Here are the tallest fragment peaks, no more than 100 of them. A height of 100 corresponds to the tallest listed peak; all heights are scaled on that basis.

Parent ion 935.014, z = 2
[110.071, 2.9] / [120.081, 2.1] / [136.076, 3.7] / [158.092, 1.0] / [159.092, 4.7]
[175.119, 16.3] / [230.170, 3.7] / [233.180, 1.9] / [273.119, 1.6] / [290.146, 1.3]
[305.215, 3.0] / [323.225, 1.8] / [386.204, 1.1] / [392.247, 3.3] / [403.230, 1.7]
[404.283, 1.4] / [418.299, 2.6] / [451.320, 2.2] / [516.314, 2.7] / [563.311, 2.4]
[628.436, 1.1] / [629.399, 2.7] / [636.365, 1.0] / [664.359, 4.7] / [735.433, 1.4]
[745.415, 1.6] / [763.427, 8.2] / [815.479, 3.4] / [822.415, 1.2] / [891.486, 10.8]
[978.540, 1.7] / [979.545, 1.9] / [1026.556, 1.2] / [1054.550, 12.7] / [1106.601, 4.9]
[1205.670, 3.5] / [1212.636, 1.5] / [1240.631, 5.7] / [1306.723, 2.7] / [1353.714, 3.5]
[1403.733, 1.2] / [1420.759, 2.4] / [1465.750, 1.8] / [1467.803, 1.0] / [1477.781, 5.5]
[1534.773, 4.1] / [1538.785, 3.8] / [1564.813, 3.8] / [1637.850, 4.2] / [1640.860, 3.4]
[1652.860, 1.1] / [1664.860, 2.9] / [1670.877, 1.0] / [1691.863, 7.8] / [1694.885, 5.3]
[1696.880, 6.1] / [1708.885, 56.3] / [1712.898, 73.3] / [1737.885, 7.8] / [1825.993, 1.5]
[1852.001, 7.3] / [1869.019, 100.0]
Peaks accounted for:
* 175.12 = y1 +R
* 290.15 = y2 +D
* 403.23 = y3 +L
* 516.31 = y4 +L
* 629.40 = y5 +L
* 815.48 = y6 +W
* 978.54 = y7 +Y
* 1106.60 = y8 +Q
* 1205.67 = y9 +V
* 1306.72 = y10 +T
* 1420.76 = y11 +N
* 1477.78 = y12 +G
* 392.25 = b1 +[TMTpro]-S
* 563.31 = b3 +GN
* 664.36 = b4 +T
* 763.43 = b5 +V
* 891.49 = b6 +Q
* 1054.55 = b7 +Y
* 1240.63 = b8 +W
* 1353.71 = b9 +L
* 158.09 = y1-NH3
* 273.12 = y2-NH3
* 386.20 = y3-NH3
* 1403.73 = y11-NH3
* 745.42 = b5-H2O
* 636.37 = a4
* 735.43 = a5
* 1026.56 = a7
* 1212.64 = a8
* 1869.02 = prec
* 136.08 = imm. Y
* 159.09 = imm. W
* 305.22 = whole tag
* 979.55 = y7 iso1
Ranking: {"[TMTpro]-SGNTVQYWLLLDR": "99%"}
Elemental formula: C79[13C]7H134N20[15N]2O24 | Matched intensity: 51% | Backbone bonds with an ion: 12 of 12 | Source protein: Disheveled-associated activator of morphogenesis 1 (Daam1, A0A8I6GM04) | Location: 395-407 | Taxon: Rattus norvegicus | Measured neutral mass: 1868.013 Da

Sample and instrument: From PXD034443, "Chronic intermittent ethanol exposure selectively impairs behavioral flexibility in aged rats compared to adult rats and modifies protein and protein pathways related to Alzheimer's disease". The sample comes from Rattus norvegicus. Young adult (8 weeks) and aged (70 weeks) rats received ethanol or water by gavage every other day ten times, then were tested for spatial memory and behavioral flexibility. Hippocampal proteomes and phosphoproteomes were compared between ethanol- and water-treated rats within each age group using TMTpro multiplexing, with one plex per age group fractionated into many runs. Proteolysis: trypsin. For these measurements the instrument was Q Exactive HF.